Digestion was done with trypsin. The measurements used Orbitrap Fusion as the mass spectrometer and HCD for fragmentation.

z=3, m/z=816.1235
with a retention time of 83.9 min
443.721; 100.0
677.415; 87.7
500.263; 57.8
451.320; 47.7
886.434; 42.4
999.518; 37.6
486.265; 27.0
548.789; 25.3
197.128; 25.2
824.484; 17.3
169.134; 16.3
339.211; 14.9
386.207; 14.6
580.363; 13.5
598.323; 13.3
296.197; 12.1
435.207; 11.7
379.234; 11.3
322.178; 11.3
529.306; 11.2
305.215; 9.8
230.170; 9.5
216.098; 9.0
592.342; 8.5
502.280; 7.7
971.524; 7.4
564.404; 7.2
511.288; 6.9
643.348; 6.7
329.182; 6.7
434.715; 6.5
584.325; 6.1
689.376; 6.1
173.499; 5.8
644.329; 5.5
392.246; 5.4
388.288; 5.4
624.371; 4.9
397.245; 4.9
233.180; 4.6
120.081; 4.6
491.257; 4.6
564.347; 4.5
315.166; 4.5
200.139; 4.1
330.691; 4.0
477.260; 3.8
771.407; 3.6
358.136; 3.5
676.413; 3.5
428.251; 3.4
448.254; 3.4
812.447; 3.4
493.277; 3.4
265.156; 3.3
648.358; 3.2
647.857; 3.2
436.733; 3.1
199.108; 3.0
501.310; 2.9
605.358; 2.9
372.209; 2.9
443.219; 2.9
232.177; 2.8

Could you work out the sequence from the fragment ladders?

The precursor ion (m/z 816.1235, charge 3+) has a neutral mass of 2445.349 Da.

y ladder, starting at 19.018 for water plus a proton, read from the C-terminus:
y1 451.320: +432.302 = K(+304.21)
y2 580.363: +129.043 = E
y3 677.415: +97.052 = P
y4 824.484: +147.069 = F
MH+ minus the last y ion: 1621.87 = residues not identified by this step

b ladder from the N-terminus, baseline proton = 1.007:
b1 392.246: +391.239 = S with the terminal +304.21
b2 529.306: +137.060 = H
b3 643.348: +114.042 = N
b4 771.407: +128.059 = Q
b5 886.434: +115.027 = D
b6 999.518: +113.084 = L/I

Between the cleavages of b 999.518 and y 824.484, by the precursor mass: 623.36 = residues not identified by this step

Reading, N- to C-terminus: [TMTpro]-SHNQDL<gap 623.36>FPEK[TMTpro] (unresolved stretches are given as masses). Read L as L or I.

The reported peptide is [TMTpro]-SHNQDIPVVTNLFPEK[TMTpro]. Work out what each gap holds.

PVVTNL weighs 623.364, for the gap of 623.36.
The peptide's calculated mass is 2445.351 Da.

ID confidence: 99%
Annotation: 120.081 [Imm-F]; 169.134 [internal PV-CO]; 197.128 [internal PV]; 216.098 [internal TN]; 265.156 [b(2)++]; 296.197 [internal PVV]; 305.215 [intact tag]; 315.166 [internal VTN]; 322.178 [b(3)++]; 329.182 [internal TNL]; 339.211 [y(3)++]; 358.136 [internal NQD]; 386.207 [b(4)++]; 392.246 [b(1)]; 397.245 [internal PVVT]; 428.251 [internal VTNL]; 434.715 [b(5)-H2O++]; 435.207 [b(5)-NH3++]; 443.721 [b(5)++]; 451.320 [y(1)]; 491.257 [b(6)-H2O++]; 500.263 [b(6)++]; 501.310 [a(2)]; 511.288 [internal PVVTN]; 529.306 [b(2)]; 548.789 [b(7)++]; 580.363 [y(2)]; 598.323 [b(8)++]; 624.371 [internal PVVTNL]; 643.348 [b(3)]; 647.857 [b(9)++]; 648.358 [b(9)++ 13C]; 677.415 [y(3)]; 689.376 [b(10)-H2O++]; 771.407 [b(4)]; 824.484 [y(4)]; 886.434 [b(5)]; 971.524 [a(6)]; 999.518 [b(6)]